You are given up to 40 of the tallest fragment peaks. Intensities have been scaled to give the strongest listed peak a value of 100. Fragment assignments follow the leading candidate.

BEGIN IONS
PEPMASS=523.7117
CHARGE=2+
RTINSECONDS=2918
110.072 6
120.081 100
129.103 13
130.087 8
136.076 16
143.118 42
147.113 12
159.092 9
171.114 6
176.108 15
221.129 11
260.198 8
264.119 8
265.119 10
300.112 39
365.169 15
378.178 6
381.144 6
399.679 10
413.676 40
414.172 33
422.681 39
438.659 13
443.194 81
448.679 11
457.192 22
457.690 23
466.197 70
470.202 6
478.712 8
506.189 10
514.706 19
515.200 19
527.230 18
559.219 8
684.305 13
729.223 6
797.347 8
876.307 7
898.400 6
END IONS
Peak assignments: -
Interpretation: unidentified
Precursor neutral mass: 1045.409 Da

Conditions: Sample origin: Saccharomyces cerevisiae. Percoll-gradient purified mitochondria from YPGlyA-grown cells, guanidine lysis, acetone precipitation, tryptic digestion; Evosep One with Orbitrap Exploris 480, DDA positive mode; searches include phosphoadenosine (HKSTY) and phosphorylation variable modifications. Recorded for this sample: material: mitochondria; genotype: fmp40 deletion; method: Orbitrap Exploris 480, DDA positive mode. Protease: trypsin. Fragmentation by HCD.